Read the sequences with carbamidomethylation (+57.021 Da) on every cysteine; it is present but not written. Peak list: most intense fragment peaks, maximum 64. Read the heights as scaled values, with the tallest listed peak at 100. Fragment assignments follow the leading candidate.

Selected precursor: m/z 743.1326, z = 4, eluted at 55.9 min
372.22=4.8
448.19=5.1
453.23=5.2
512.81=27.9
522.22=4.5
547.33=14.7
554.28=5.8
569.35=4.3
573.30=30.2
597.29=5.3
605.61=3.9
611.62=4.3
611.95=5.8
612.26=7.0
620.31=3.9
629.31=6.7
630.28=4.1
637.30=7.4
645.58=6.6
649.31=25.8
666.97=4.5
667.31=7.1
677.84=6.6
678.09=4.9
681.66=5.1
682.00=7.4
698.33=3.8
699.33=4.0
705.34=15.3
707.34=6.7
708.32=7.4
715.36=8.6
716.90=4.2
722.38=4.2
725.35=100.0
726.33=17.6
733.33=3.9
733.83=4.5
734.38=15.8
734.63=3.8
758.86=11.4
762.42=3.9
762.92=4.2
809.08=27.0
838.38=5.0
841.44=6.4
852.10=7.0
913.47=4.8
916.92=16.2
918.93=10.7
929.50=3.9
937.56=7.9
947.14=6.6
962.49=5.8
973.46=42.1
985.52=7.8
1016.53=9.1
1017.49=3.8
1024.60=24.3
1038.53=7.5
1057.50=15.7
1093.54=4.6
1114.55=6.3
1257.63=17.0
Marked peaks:
y7 2+ 372.22
y10 2+ 512.81
y11 2+ 569.35
b16 3+ 611.62
b16 3+ 13C 611.95
b17 3+ 649.31
b18 3+ 681.66
b18 3+ 13C 682.00
b19 3+ 705.34
b16 2+ 916.92
b17 2+ 973.46
y10 1024.60
b19 2+ 1057.50
Plausible peptides:
  KPM(+15.99)CM(+15.99)VPASRVPQCSALPAIPKTPSTL, probability 0.60
Neutral mass: 2968.501 Da

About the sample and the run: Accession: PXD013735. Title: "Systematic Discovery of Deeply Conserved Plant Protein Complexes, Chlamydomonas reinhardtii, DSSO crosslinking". The sample originates from Chlamydomonas reinhardtii. Native lysate fractionated on BioSep SEC-s-4000; fractions crosslinked with 0.5 mM DSSO for 1 h, ultrafiltered, reduced/alkylated, digested with trypsin or chymotrypsin, C18 desalted; Orbitrap Fusion Lumos, 135 min data-dependent MS2 (CID) and MS3 (HCD) crosslink method. Sample details: run type: fraction series; strain: UTEX 90; material: whole-cell native extract; treatment: DSSO crosslinking (0.5 mM, 1 hour); extract: size exclusion chromatography fraction of native extract; fraction: SEC fraction 16. Digestion: chymotrypsin. Peptides were fragmented with CID and the spectra were recorded on Orbitrap Fusion Lumos.